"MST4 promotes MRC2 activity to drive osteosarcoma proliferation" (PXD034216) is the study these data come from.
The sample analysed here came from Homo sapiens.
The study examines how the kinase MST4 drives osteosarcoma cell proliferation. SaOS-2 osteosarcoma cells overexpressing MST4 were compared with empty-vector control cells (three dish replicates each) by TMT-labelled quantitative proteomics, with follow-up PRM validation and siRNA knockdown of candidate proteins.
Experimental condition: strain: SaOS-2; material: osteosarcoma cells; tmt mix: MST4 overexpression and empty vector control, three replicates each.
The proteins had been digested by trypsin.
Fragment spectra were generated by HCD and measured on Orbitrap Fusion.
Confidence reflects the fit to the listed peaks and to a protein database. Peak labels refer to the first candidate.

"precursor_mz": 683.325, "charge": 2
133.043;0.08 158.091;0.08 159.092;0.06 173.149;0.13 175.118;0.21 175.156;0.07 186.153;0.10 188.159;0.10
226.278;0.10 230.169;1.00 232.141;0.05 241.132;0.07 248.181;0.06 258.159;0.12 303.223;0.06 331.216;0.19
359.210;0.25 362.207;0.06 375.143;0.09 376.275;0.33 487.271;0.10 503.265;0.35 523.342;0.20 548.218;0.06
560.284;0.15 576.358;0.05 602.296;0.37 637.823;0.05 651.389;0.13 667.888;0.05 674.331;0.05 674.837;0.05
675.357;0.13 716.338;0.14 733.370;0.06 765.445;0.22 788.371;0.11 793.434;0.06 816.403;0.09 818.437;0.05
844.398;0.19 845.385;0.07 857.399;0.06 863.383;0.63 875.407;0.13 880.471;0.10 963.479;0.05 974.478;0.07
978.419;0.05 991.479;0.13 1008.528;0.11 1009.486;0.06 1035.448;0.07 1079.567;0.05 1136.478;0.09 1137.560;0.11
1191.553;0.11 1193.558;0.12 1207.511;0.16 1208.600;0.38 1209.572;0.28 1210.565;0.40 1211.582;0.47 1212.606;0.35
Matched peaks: y1 +R at 175.118; y2 +G at 232.141; y8 at 863.383; y9 +N[Deamidated] at 978.419; y10 +G at 1035.448; b1 +[TMT6plex]-T at 331.216; b3 +GN[Deamidated] at 503.265; b4 +G at 560.284; b6 +PM at 788.371; b7 +S at 875.407; b8 +V at 974.478; b10 +C[Carbamidomethyl]G at 1191.553; y1-17 at 158.091; y3-17 at 375.143; y8-18 at 845.385; b7-18 at 857.399; a1 at 303.223; precursor-18^2 at 674.331; Imm-C(cam) at 133.043; tag ion at 230.169; precursor-18^2 iso1 at 674.837
Best match: [TMT6plex]-TGN[Deamidated]GPMSVC[Carbamidomethyl]GR
Match confidence: almost certain, 99%
Theoretical neutral mass: 1364.6380 Da
Explained intensity: 37%
Bonds covered: 9 of 10
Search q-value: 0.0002
From protein: Double-stranded RNA-binding protein Staufen homolog 1 (STAU1, O95793)
Protein positions: 566-576
Protein's organism: Homo sapiens
Neutral mass: 1364.635 Da